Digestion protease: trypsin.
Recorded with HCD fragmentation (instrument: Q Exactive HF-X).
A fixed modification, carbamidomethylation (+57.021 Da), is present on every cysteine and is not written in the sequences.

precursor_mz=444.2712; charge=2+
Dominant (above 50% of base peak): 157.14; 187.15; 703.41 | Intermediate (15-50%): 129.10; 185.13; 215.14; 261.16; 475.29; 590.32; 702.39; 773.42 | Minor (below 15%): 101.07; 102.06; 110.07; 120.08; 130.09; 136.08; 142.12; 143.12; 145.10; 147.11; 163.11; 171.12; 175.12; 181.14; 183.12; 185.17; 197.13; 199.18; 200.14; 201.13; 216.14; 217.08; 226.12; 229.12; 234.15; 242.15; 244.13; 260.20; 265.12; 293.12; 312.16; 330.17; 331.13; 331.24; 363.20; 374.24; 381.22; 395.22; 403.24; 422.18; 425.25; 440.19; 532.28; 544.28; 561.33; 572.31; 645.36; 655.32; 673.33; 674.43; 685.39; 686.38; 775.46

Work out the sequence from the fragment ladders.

A precursor at m/z 444.2712 with charge 2+ means a neutral mass of 886.528 Da.

We read the y series from the C-terminus, starting from water plus a proton (19.018):
y1 147.11: +128.09 = K
y2 261.16: +114.05 = N
y3 374.24: +113.08 = L/I
y4 475.29: +101.05 = T
y5 590.32: +115.03 = D
y6 703.41: +113.09 = L/I
Beyond the last y ion, up to the whole peptide (MH+): 184.13 = a gap consistent with A + L/I

Combined: [184.13]LDTLNK. These steps give only the mass of each gap. Any L could be I.

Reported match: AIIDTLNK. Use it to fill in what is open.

The gap of 184.13 is AI, calculated 184.121.
The whole peptide comes to 886.512 Da, against 886.528 measured.

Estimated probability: 99%
Ions assigned: 157.14 (a2), 187.15 (int TL-CO), 703.41 (y6), 185.13 (b2), 590.32 (y5), 261.16 (y2), 215.14 (int TL), 475.29 (y4), 129.10 (y1-H2O), 147.11 (y1), 330.17 (int IDT), 229.12 (int ID), 312.16 (int IDT-H2O), 130.09 (y1-NH3), 374.24 (y3), 244.13 (y2-NH3), 201.13 (int ID-CO), 197.13 (int TL-H2O), 685.39 (y6-H2O), 217.08 (int DT), 572.31 (y5-H2O), 686.38 (y6-NH3)